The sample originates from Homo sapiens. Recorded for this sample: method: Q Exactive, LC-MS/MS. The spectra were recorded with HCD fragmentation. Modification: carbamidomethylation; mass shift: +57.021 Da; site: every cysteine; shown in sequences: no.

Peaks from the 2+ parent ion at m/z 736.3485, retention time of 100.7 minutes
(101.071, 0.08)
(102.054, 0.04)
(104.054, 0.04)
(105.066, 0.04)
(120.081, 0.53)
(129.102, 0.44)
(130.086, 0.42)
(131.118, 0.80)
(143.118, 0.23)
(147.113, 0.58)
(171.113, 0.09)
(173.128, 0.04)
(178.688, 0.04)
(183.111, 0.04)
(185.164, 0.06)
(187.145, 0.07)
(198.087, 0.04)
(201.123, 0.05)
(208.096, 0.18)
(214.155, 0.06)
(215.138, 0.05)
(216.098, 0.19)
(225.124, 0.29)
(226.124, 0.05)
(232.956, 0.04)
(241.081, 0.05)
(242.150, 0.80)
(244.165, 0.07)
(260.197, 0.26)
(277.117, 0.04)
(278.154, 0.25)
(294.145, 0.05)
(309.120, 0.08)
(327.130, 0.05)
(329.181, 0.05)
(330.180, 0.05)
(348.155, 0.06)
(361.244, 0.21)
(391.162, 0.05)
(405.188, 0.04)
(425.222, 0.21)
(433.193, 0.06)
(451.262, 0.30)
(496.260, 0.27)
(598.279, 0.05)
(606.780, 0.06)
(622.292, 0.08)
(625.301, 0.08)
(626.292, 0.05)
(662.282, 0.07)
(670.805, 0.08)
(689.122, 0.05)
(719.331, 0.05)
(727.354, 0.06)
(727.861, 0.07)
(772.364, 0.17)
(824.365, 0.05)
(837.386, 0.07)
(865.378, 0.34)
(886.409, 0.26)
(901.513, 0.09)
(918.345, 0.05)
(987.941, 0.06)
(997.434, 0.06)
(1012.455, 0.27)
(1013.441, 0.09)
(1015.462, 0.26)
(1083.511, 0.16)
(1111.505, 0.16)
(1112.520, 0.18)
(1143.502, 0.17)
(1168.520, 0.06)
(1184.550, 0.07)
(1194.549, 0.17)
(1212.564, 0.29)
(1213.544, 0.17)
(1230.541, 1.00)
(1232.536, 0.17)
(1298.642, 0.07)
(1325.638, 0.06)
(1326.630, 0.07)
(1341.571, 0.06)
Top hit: LQSQENFEAFMK
Match confidence: 99%
Theoretical neutral mass: 1470.6813 Da | Error: +0.8 ppm | Explained intensity: 54% | Backbone bonds with an ion: 10 of 11 | Precursor neutral mass: 1470.682 Da
Annotation:
147.113  y1
278.154  y2
425.222  y3
496.260  y4
625.301  y5
772.364  y6
886.409  y7
1015.462  y8
1143.502  y9
1230.541  y10
242.150  b2
329.181  b3
1194.549  b10
129.102  y1-H2O
130.086  y1-NH3
997.434  y8-H2O
606.780  y10-H2O++
1341.571  y11-NH3
670.805  y11-H2O++
225.124  b2-NH3
214.155  a2
727.354  precursor-H2O++
198.087  int QS-H2O
216.098  int QS
277.117  int FE
348.155  int FEA
391.162  int ENF
101.071  Q immonium
102.054  E immonium
104.054  M immonium
120.081  F immonium
727.861  precursor-H2O++ isotope